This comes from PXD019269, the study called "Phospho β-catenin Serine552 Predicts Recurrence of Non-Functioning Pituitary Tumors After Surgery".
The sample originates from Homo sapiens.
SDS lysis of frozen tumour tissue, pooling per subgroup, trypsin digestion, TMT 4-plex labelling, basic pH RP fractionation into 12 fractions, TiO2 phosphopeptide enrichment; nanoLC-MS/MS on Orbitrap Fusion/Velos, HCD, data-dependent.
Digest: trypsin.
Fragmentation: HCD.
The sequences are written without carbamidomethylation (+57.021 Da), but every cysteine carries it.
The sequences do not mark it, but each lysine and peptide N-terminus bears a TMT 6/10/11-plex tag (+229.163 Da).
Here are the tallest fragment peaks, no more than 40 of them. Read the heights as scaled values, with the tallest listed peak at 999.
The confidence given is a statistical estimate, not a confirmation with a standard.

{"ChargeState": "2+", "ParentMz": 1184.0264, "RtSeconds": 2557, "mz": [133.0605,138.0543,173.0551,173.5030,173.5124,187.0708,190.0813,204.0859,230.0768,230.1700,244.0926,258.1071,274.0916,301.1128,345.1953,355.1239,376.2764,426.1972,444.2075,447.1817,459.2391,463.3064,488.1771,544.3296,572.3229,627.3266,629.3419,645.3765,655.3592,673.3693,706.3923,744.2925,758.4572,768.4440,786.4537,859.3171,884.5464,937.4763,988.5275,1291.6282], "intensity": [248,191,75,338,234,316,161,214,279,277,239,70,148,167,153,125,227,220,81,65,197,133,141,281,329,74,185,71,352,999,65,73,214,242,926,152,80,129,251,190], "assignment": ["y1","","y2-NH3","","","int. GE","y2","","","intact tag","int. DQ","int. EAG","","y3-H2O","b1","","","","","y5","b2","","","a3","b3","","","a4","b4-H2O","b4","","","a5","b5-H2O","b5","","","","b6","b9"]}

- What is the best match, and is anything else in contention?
  #1 DNLTLW(+15.99)TSDQQDEEAGEGN	probable, 90%

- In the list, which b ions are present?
  b1, b2, b3, b4, b5, b6 and b9.